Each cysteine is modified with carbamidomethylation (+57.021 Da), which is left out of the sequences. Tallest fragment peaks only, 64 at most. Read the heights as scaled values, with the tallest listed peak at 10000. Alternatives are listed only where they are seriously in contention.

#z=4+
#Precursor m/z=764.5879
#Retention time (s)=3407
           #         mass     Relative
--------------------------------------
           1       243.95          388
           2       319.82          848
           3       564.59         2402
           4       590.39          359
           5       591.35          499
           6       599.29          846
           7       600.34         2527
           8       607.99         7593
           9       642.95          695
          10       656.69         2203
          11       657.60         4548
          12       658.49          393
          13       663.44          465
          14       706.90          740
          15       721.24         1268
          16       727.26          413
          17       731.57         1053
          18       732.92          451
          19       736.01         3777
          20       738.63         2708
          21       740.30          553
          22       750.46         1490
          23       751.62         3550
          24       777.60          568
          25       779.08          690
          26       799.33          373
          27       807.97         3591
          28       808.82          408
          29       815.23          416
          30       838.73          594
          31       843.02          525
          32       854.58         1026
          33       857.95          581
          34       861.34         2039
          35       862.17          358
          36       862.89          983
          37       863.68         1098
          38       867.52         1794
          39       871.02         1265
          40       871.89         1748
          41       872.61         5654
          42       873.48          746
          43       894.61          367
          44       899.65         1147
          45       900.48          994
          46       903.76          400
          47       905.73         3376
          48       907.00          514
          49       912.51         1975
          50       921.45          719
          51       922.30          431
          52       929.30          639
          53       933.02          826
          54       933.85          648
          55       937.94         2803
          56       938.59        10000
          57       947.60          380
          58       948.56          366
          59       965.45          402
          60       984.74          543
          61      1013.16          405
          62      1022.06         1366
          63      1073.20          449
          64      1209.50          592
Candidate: DQDS(+79.97)SDDERALEDWVSSETTALPRPR (55%); alternatively DQDSS(+79.97)DDERALEDWVSSETTALPRPR (40%)
Source protein: DDB1- and CUL4-associated factor 8 (Dcaf8, Q8N7N5) | Position in protein: 120-145 | Organism: Mus musculus | Precursor neutral mass: 3054.322 Da
Fragment annotation (first sequence): 319.82 -> y5^2, 657.60 -> y12^2, 750.46 -> y13^2, 807.97 -> y14^2, 738.63 -> y19^3, 938.59 -> y24^3, 243.95 -> b2, 843.02 -> b7, 600.34 -> b10^2, 656.69 -> b11^2, 721.24 -> b12^2, 871.89 -> b14^2, 921.45 -> b15^2, 1209.50 -> b21^2, 894.61 -> y8-NH3, 905.73 -> y24-H3PO4^3, 862.89 -> b14-H2O^2, 912.51 -> b15-H2O^2, 564.59 -> y10^2 or b9^2, 607.99 -> b11-H3PO4^2 or y11^2, 872.61 -> y15^2 or b15-H3PO4^2

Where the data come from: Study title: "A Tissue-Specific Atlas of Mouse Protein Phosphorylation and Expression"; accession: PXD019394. Species sampled: Mus musculus. Experimental condition: run type: fraction series; material: testis; extract: phosphopeptides, SCX-IMAC enrichment; fraction: 10. Digestion protease: trypsin. Precursors were fragmented using CID; instrument: LTQ Orbitrap. Fragment masses are of low resolution, good to about 0.5 m/z.